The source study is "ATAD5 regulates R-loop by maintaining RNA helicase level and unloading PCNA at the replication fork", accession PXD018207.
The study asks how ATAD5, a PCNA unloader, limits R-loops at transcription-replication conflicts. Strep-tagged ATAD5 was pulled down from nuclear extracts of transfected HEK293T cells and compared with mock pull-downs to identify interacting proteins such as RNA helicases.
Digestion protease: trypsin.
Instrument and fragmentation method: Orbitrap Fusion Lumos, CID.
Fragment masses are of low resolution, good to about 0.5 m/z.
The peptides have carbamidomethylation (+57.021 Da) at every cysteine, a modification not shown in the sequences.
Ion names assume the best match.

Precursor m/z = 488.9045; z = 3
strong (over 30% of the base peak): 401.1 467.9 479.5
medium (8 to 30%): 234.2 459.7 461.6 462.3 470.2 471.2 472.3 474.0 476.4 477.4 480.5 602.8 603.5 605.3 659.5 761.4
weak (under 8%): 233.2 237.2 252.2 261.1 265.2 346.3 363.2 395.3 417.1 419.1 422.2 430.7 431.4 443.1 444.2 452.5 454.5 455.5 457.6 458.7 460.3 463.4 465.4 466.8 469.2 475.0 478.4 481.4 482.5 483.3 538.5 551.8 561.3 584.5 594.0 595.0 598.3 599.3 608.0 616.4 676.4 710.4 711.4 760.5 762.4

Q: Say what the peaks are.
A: [(234.2, "y2 +SK"), (363.2, "y3 +E"), (476.4, "y4 +L"), (605.3, "y5 +E"), (676.4, "y6 +A"), (602.8, "y10++"), (659.5, "y11++ +L"), (261.1, "b2 +M(ox)L")]

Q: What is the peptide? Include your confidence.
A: M(ox)LERENAELESK, probability 99%

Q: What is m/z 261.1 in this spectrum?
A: mz=261.1; ion=b2; description=the first 2 residues (ML), charge 1+

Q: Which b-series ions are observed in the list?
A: b2.

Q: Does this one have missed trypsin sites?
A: 1 in total, after R4.

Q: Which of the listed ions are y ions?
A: y2, y3, y4, y5, y6, y10 and y11.